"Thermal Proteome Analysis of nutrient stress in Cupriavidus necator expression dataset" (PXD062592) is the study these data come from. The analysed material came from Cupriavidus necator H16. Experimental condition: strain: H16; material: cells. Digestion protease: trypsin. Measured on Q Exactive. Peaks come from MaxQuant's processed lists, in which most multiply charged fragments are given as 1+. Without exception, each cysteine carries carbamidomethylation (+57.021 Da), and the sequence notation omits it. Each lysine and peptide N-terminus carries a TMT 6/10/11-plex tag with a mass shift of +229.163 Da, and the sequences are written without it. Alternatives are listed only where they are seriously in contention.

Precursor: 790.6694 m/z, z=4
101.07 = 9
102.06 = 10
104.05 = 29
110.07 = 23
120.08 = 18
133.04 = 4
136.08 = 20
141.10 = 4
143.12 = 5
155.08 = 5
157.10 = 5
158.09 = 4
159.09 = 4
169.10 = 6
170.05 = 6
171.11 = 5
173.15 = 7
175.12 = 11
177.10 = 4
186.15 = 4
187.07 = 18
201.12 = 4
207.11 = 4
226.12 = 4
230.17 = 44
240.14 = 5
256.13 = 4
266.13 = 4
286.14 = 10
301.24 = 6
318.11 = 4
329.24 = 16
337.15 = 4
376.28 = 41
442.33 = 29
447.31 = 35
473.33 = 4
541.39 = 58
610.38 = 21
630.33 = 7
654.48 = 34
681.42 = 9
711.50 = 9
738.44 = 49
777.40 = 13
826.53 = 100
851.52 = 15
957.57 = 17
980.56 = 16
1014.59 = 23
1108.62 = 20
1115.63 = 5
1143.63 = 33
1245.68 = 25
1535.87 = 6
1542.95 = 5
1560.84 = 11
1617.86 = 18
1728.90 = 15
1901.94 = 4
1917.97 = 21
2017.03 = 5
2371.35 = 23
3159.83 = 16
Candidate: VLVLGDMGEVGDQGPAFHQEIGAYAK
Estimated probability: 0.99
Molecular formula: C136[13C]8H225N33[15N]2O42S | Precursor mass error: +0.3 ppm | Bond coverage: 21 of 25 | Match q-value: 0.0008 | Taxon: Cupriavidus necator | Stretches of unproven order: G11-Q13, P15-F17
Ion assignments: b6 at 826.53; b3 at 541.39; y5 at 738.44; intact tag at 230.17; y1 at 376.28; y2 at 447.31; b4 at 654.48; b9 at 1143.63; imm. M at 104.05; b2 at 442.33; y9 at 1245.68; imm. H at 110.07; b8 at 1014.59; y3 at 610.38; y16 at 1917.97; imm. Y at 136.08; y8 at 1108.62; imm. F at 120.08; y13 at 1617.86; internal GE at 187.07; b7 at 957.57; y7 at 980.56; b1 at 329.24; y6 at 851.52; y14-NH3 at 1728.90; y12 at 1560.84; imm. E at 102.06; internal LGD at 286.14; y4 at 681.42; b5 at 711.50; imm. Q at 101.07; internal PA at 169.10; a1 at 301.24; internal LG at 171.11; internal LG-CO at 143.12; internal GP at 155.08; a9 at 1115.63; internal VG at 157.10; y17 at 2017.03; internal GPA at 226.12; internal PA-CO at 141.10; internal MGE at 318.11; internal HQ at 266.13